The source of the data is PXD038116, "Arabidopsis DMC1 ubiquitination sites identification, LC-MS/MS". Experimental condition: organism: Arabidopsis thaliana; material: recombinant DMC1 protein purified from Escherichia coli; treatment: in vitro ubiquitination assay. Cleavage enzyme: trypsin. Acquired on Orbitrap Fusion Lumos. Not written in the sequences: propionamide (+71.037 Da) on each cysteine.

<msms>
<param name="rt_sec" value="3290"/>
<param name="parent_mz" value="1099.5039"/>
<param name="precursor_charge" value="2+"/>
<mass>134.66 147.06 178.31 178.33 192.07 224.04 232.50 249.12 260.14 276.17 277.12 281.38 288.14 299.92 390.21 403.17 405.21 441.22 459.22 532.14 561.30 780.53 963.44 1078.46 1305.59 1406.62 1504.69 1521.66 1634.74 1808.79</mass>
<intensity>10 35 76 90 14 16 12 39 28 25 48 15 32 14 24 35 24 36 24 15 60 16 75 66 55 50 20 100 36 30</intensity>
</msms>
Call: EFICIDTGGIDGTEDGVETR
P(correct): 0.99
Lower-ranked matches: -
Modifications: only the fixed ones; Chemical formula: C91H144N24O37S; Calculated mass: 2196.9845 Da; Error: +4.0 ppm; Matched intensity: 67%; Bond coverage: 11 of 19; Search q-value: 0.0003; Observed mass: 2196.993 Da
Peak labels:
m/z 276.17: y2
m/z 405.21: y3
m/z 561.30: y5
m/z 963.44: y9
m/z 1078.46: y10
m/z 1305.59: y13
m/z 1406.62: y14
m/z 1521.66: y15
m/z 1634.74: y16
m/z 1808.79: y17
m/z 277.12: b2
m/z 390.21: b3
m/z 1504.69: b14-H2O
m/z 249.12: a2
m/z 260.14: int IC-CO
m/z 288.14: int IC
m/z 403.17: int CID